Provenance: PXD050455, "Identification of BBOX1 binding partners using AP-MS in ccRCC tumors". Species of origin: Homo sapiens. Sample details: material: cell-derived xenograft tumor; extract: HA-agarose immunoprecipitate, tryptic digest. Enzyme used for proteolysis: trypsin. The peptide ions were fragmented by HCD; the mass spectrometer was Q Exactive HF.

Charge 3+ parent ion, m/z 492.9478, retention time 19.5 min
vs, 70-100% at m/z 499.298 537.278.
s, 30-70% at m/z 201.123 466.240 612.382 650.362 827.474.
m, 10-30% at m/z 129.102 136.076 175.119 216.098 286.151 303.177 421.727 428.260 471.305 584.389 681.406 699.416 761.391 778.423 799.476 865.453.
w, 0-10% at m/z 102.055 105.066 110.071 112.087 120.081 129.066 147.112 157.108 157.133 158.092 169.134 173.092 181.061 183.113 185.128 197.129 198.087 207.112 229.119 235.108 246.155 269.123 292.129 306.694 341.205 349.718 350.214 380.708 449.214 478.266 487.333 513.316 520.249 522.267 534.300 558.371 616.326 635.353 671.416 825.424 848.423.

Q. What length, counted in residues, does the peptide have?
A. The peptide has 13 residues.

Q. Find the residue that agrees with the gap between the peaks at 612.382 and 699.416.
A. The peaks are 87.034 apart, matching serine (S) with residue mass 87.032.

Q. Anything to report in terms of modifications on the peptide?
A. Nope.

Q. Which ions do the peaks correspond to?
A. [(175.119, "y1 +R"), (303.177, "y2 +Q"), (466.240, "y3 +Y"), (537.278, "y4 +A"), (650.362, "y5 +I"), (778.423, "y6 +Q"), (865.453, "y7 +S"), (428.260, "b4"), (499.298, "b5 +A"), (612.382, "b6 +L"), (306.694, "b6^2+"), (699.416, "b7 +S"), (350.214, "b7^2+"), (827.474, "b8 +Q"), (157.108, "y1-18"), (158.092, "y1-17"), (286.151, "y2-17"), (449.214, "y3-17"), (520.249, "y4-17"), (761.391, "y6-17"), (848.423, "y7-17"), (681.406, "b7-18"), (341.205, "b7-18^2+"), (471.305, "a5"), (584.389, "a6"), (671.416, "a7"), (799.476, "a8"), (157.133, "internal-LA-28"), (183.113, "internal-SL-18"), (185.128, "internal-LA"), (198.087, "internal-SQ-18"), (201.123, "internal-SL"), (207.112, "internal-AY-28"), (216.098, "internal-SQ"), (235.108, "internal-AY"), (292.129, "internal-YQ"), (112.087, "immonium R-17"), (136.076, "immonium Y")]

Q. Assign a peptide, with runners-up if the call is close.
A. RSLAALSQIAYQR, 99%

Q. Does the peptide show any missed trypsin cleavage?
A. After R1; 1 in total.

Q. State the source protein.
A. Isoform 3 of Caldesmon (CALD1, Q05682-3), residues 11 to 23.

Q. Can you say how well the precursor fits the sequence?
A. With a calculated m/z of 492.9476, the error comes to +0.5 ppm.